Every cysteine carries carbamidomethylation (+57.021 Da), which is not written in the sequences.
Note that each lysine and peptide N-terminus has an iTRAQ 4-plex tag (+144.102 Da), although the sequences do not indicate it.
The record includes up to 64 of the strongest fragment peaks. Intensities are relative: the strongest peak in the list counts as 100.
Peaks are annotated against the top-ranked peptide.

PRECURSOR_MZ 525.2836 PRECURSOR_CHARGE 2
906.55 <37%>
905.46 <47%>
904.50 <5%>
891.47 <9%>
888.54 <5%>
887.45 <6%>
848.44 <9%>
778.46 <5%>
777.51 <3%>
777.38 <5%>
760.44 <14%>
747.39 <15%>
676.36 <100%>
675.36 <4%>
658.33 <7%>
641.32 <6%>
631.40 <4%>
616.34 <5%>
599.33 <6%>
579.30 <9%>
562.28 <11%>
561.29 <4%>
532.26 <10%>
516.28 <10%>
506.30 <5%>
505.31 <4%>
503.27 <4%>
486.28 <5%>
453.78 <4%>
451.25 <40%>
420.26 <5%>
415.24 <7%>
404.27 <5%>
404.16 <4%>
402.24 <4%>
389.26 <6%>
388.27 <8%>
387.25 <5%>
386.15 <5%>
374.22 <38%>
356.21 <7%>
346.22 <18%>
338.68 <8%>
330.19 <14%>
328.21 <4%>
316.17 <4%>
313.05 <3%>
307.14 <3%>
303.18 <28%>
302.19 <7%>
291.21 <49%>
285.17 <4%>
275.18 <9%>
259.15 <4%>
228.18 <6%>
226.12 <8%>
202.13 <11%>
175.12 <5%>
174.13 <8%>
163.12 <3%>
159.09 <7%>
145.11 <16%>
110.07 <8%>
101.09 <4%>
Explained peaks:
cleaved tag 145.11
a1 174.13
b1 202.13
int(PQ) 226.12
a2 275.18
b2-H2O 285.17
y1 291.21
b2 303.18
y4++ 338.68
a3 346.22
b3-H2O 356.21
b3 374.22
int(PQC) 386.15
y2 451.25
p-H2O++ 516.28
y3-H2O 561.29
y3-NH3 562.28
y3 579.30
b5 599.33
y4 676.36
y5 747.39
y6 848.44
Sequence: GTAPQCK (almost certain)
Chemical formula: C38[13C]6H76N12[15N]2O13S | Calculated mass: 1048.5579 Da | Mass error: -5.0 ppm | Explained intensity: 57% | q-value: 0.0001

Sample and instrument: The sample under study is from Mus musculus. Sample conditions: material: sperm; itraq mix: Cmtm4 knockout and wild type. The digestion used trypsin. Data were collected on Q Exactive.